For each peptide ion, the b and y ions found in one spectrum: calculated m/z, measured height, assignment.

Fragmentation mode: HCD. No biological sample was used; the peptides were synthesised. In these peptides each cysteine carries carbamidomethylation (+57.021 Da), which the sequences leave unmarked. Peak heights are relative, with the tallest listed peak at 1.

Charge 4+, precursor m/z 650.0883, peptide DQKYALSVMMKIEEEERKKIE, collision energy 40
(148.060, 1.00) [y1]
(244.093, 0.39) [b2]
(261.145, 0.28) [y2]
(372.188, 0.12) [b3]
(389.239, 0.11) [y3]
(401.743, 0.17) [y6^2+]
(521.280, 0.07) [y12^3+]
(530.785, 0.08) [y8^2+]
(535.251, 0.22) [b4]
(564.960, 0.07) [y13^3+]
(595.307, 0.18) [y9^2+]
(606.288, 0.26) [b5]
(651.849, 0.38) [y10^2+]
(673.436, 0.11) [y5]
(715.896, 0.46) [y11^2+]
(719.372, 0.12) [b6]
(781.416, 0.36) [y12^2+]
(802.478, 0.20) [y6]
(806.404, 0.15) [b7]
(846.937, 0.47) [y13^2+]
(896.471, 0.16) [y14^2+]
(905.473, 0.09) [b8]
(931.521, 0.29) [y7]
(939.987, 0.25) [y15^2+]
(996.529, 0.08) [y16^2+]
(1032.047, 0.09) [y17^2+]
(1060.563, 0.26) [y8]
(1189.606, 0.46) [y9]
(1302.690, 0.38) [y10]
(1430.785, 0.07) [y11]

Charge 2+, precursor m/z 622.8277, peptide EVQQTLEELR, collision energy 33
(175.119, 0.29) [y1]
(229.118, 0.14) [b2]
(288.203, 0.56) [y2]
(330.190, 0.02) [y5^2+]
(357.177, 0.10) [b3]
(380.714, 0.02) [y6^2+]
(417.246, 0.45) [y3]
(485.235, 0.03) [b4]
(508.772, 0.02) [y8^2+]
(546.288, 0.83) [y4]
(586.283, 0.02) [b5]
(659.372, 0.66) [y5]
(760.420, 1.00) [y6]
(888.479, 0.71) [y7]
(1016.537, 0.41) [y8]

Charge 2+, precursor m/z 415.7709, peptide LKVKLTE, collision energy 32
(148.060, 0.44) [y1]
(242.186, 0.32) [b2]
(249.108, 0.36) [y2]
(341.255, 0.47) [b3]
(359.229, 0.31) [y6^2+]
(362.192, 0.13) [y3]
(469.350, 0.15) [b4]
(490.287, 0.42) [y4]
(582.434, 0.04) [b5]
(589.356, 1.00) [y5]
(683.481, 0.04) [b6]
(717.451, 0.53) [y6]

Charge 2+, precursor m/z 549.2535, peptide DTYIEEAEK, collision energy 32
(147.113, 0.17) [y1]
(217.082, 0.38) [b2]
(276.155, 0.14) [y2]
(347.193, 0.27) [y3]
(359.685, 0.02) [y6^2+]
(380.145, 0.10) [b3]
(441.216, 0.07) [y7^2+]
(476.235, 0.26) [y4]
(605.278, 1.00) [y5]
(718.362, 0.99) [y6]
(881.425, 0.76) [y7]

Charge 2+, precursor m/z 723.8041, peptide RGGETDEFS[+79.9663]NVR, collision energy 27
(175.119, 0.53) [y1]
(214.130, 0.06) [b2]
(274.187, 0.05) [y2]
(388.230, 0.40) [y3]
(400.194, 0.17) [b4]
(616.269, 1.00) [b6]
(702.297, 0.11) [y5]
(745.311, 0.34) [b7]
(831.340, 0.17) [y6]
(892.380, 0.10) [b8]
(1272.489, 0.16) [b11]

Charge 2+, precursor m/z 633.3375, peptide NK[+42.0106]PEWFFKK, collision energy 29
(147.113, 0.03) [y1]
(275.208, 0.02) [y2]
(285.156, 0.57) [b2]
(422.276, 0.03) [y3]
(491.263, 0.07) [y7^2+]
(569.345, 0.03) [y4]
(576.316, 0.08) [y8^2+]
(755.424, 0.04) [y5]
(884.466, 0.02) [y6]
(981.519, 1.00) [y7]

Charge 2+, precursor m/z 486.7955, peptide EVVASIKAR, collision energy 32
(175.119, 0.09) [y1]
(229.118, 0.38) [b2]
(246.156, 0.07) [y2]
(287.687, 0.11) [y5^2+]
(323.206, 0.22) [y6^2+]
(328.187, 0.08) [b3]
(372.740, 0.35) [y7^2+]
(374.251, 0.17) [y3]
(399.224, 0.01) [b4]
(422.274, 0.05) [y8^2+]
(487.335, 0.14) [y4]
(574.367, 0.60) [y5]
(645.404, 1.00) [y6]
(727.435, 0.04) [b7]
(744.473, 0.86) [y7]
(843.541, 0.01) [y8]